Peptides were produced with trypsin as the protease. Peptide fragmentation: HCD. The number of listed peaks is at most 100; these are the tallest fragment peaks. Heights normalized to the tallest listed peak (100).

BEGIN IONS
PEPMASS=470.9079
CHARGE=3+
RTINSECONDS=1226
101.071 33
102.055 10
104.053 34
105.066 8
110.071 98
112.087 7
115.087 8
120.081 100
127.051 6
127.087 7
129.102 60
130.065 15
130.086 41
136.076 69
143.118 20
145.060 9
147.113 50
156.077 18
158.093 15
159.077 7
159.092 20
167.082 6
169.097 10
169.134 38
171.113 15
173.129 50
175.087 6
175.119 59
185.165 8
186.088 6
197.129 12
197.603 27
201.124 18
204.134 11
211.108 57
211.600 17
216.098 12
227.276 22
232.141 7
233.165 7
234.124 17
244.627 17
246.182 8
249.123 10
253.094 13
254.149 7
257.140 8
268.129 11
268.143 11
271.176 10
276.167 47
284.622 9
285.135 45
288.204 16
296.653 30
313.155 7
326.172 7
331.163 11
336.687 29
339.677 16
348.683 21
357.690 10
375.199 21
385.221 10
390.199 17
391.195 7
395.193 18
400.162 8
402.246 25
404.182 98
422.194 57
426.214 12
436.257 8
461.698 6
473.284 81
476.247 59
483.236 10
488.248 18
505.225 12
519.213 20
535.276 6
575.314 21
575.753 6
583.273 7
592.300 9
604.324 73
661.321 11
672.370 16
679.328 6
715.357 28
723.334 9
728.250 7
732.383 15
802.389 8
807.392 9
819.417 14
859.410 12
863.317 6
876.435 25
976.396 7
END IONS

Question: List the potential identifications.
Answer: HFHLGSQMANIR
Estimated probability: 99%

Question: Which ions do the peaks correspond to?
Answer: immonium Q = 101.07; immonium M = 104.05; immonium H = 110.07; immonium R-NH3 = 112.09; immonium F = 120.08; int GS-H2O = 127.05; int LG-CO = 143.12; int GS = 145.06; y1-NH3 = 158.09; int LG = 171.11; y1 = 175.12; int AN = 186.09; b3++ = 211.60; int SQ = 216.10; a2 = 257.14; b4++ = 268.14; y2-NH3 = 271.18; b2 = 285.14; y2 = 288.20; b5++ = 296.65; b6-H2O++ = 331.16; y3-NH3 = 385.22; b7-H2O++ = 395.19; y3 = 402.25; b3-H2O = 404.18; b3 = 422.19; y4 = 473.28; b4 = 535.28; b5 = 592.30; y5 = 604.32; b6-H2O = 661.32; b6 = 679.33; y6-NH3 = 715.36; y6 = 732.38; y7-NH3 = 802.39; b7 = 807.39; y7 = 819.42; y8-NH3 = 859.41; y8 = 876.44

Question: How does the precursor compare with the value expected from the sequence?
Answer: Since the calculated m/z is 470.9068, the error works out to +2.3 ppm.

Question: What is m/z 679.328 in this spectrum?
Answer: The m/z 679.328 peak is b6, meaning the first 6 residues (HFHLGS), charge 1+.

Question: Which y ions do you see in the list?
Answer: y1, y2, y3, y4, y5, y6, y7 and y8.